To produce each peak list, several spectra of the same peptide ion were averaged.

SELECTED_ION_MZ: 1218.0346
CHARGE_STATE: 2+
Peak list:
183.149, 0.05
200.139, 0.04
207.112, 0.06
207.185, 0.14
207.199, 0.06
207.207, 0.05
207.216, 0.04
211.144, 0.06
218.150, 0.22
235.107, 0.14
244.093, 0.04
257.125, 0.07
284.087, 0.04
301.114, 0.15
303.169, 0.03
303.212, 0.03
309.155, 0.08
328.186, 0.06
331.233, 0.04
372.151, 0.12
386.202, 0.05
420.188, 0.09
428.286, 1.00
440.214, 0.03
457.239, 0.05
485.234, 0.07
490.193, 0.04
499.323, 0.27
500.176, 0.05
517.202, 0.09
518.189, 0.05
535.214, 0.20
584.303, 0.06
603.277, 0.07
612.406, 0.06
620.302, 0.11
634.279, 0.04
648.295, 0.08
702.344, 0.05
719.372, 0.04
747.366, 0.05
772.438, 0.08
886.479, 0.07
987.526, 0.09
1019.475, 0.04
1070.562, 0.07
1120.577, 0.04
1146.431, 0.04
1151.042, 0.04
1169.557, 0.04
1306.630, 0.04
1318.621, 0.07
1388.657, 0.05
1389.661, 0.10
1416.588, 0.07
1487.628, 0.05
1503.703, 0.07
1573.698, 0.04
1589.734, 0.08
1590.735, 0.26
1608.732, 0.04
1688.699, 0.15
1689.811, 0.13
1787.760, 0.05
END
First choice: YAGQDIVSNASC(+57.02)T(+79.97)TN(+0.98)C(+57.02)LAPLAK (prob. 35%); or YAGQDIVSNASC(+57.02)TT(+79.97)N(+0.98)C(+57.02)LAPLAK (prob. 30%); or YAGQDIVSN(+0.98)ASC(+57.02)T(+79.97)TNC(+57.02)LAPLAK (prob. 25%); or YAGQDIVSNAS(+79.97)C(+57.02)TTN(+0.98)C(+57.02)LAPLAK (prob. 10%)
The peaks do not settle the modification site.
Protein: Glyceraldehyde-3-phosphate dehydrogenase A (gapA, P0A9B2)
Marked peaks (top candidate):
218.150	y2
331.233	y3
428.286	y4
499.323	y5
612.406	y6
772.438	y7
1416.588	y12
1487.628	y13
1688.699	y15
1787.760	y16
235.107	b2
420.188	b4
535.214	b5
648.295	b6
747.366	b7
1019.475	b10
200.139	y2-H2O
1318.621	y12-H3PO4
1503.703	y14-H3PO4
1590.735	y15-H3PO4
517.202	b5-H2O
518.189	b5-NH3
207.112	a2
620.302	a6
719.372	a7
183.149	internal-PL-CO
211.144	internal-PL
244.093	internal-QD
257.125	internal-AGQ
301.114	internal-GQD
328.186	internal-DIV
372.151	internal-AGQD
490.193	internal-TN(+0.98)C(+57.02)L

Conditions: This sample is of Escherichia coli origin. For these spectra the fragmentation method was HCD.